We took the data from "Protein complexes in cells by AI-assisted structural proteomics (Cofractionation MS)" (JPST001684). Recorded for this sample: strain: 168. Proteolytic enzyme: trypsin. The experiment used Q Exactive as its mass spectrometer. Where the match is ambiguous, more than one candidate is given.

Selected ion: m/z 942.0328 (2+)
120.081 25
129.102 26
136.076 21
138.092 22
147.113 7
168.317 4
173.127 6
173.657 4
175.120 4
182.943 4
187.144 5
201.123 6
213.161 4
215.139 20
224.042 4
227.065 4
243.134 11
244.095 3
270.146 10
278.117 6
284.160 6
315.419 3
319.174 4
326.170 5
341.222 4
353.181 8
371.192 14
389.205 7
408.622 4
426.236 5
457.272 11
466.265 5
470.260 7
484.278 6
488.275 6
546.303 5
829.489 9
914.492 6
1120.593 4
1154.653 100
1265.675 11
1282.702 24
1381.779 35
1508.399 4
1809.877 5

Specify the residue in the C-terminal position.
Arginine (R)

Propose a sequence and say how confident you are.
LTSSIVQPIDAIVLNSGR
Confidence: confident

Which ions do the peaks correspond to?
mz,ion
175.120,y1
319.174,y3
546.303,y5
829.489,y8
1154.653,y11
1282.702,y12
1381.779,y13
215.139,b2
389.205,b4
1265.675,y12-NH3
284.160,b3-H2O
371.192,b4-H2O
484.278,b5-H2O
187.144,a2
173.127,int(SI-CO)
201.123,int(SI)
213.161,int(IV)
326.170,int(PID)

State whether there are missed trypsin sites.
No site was missed.

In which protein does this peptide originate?
Uncharacterized oxidoreductase YmfI (ymfI, O31767), residues 71 to 88.